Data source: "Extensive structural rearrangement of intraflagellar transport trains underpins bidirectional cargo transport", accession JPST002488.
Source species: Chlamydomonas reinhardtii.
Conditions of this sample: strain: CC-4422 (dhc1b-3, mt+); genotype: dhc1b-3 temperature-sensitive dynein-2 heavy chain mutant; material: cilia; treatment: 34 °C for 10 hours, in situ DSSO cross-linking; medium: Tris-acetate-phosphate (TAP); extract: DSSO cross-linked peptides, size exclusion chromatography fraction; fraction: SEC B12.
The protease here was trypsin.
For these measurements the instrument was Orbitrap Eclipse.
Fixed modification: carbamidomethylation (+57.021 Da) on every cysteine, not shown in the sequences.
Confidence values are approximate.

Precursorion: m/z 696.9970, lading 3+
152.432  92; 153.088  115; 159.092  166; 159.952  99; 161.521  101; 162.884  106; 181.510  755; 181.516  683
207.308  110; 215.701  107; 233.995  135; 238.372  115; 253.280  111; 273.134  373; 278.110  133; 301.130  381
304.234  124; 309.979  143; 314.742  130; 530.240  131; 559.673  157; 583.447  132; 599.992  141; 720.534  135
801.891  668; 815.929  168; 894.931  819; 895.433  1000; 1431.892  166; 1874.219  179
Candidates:
1. NWWAQQFTTDKYQGSTK (prob. 60%)
Observed mass: 2087.969 Da
Identified fragments: 159.092 y3-H2O++; 273.134 a2; 301.130 b2; 801.891 y14++; 894.931 y15++; 895.433 y15++ iso1